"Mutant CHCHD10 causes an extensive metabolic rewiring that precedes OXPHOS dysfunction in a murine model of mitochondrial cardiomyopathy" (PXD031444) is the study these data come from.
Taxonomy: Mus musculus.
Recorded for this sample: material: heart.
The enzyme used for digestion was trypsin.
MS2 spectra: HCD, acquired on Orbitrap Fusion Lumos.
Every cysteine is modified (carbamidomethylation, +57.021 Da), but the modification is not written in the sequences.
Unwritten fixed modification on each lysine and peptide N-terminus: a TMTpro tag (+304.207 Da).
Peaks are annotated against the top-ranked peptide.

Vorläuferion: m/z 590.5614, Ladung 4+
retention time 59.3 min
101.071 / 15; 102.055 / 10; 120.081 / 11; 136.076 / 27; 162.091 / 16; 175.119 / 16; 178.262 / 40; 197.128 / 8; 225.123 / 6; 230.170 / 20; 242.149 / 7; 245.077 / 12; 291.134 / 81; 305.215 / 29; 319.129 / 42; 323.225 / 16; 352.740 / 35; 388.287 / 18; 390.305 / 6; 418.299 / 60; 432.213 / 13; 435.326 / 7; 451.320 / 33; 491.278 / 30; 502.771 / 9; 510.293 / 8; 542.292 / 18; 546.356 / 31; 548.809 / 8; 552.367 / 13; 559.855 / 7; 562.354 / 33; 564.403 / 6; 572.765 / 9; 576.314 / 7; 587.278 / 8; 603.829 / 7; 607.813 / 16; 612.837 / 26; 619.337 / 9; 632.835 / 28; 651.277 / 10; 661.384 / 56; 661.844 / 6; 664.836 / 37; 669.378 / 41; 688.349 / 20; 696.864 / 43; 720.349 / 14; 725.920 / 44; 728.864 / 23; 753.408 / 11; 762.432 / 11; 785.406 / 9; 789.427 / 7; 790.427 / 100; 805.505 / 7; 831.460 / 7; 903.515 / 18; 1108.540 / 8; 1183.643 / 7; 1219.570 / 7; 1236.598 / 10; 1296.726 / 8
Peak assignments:
175.119	y1
651.277	y5
542.292	y6++
607.813	y7++
664.836	y8++
728.864	y9++
785.406	y10++
418.299	b1
546.356	b2
661.384	b3
790.427	b4
903.515	b5
587.278	y5-CH4SO
510.293	y6-CH4SO++
632.835	y8-CH4SO++
696.864	y9-CH4SO++
720.349	y9-NH3++
753.408	y10-CH4SO++
390.305	a1
762.432	a4
101.071	imm Q
102.055	imm E
305.215	tag ion
ID: LQDEIQNMKEEM(ox)AR (0.99)
Modified residues: oxidation on M12; Elemental formula: C86[13C]14H169N23[15N]4O33S2; Precursor error: -0.2 ppm; Intensity explained: 44%; Bonds covered: 10 of 13; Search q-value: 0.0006; Species: Mus musculus